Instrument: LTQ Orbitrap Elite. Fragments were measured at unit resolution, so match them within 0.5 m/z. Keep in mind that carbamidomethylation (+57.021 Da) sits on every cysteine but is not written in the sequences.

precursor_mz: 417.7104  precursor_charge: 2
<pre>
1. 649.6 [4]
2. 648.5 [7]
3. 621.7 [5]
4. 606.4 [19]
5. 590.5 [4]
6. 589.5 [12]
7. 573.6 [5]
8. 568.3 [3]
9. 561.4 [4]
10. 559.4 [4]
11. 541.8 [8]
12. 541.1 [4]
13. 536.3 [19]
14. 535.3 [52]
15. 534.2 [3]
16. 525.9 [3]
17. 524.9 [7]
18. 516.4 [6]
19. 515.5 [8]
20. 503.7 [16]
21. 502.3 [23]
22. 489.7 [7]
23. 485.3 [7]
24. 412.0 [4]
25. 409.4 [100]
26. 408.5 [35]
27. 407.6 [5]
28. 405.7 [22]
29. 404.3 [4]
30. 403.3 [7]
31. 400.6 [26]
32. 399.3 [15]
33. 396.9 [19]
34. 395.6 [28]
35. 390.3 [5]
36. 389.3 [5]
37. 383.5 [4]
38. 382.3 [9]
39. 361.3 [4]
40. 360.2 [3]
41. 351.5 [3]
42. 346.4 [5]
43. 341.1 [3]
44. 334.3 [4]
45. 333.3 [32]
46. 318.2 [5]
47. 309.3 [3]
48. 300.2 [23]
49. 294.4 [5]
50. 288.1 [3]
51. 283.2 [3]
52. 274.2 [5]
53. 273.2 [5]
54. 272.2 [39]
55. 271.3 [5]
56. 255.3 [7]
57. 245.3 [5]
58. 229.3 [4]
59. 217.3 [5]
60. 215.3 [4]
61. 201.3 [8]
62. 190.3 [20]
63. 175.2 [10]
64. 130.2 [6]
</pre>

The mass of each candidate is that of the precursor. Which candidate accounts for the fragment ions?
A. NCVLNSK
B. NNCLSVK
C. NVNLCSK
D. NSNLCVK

Best fit: B
b and y ions that find a matching peak: 1 for A, 7 for B, 2 for C and 2 for D.

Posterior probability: 0.85
Ion assignments:
  333.3 y3+ +SVK
  606.4 y5+ +CL
  502.3 b4+
  485.3 b4-NH3+
  589.5 b5+ or y5-NH3+
  408.5 precursor-H2O++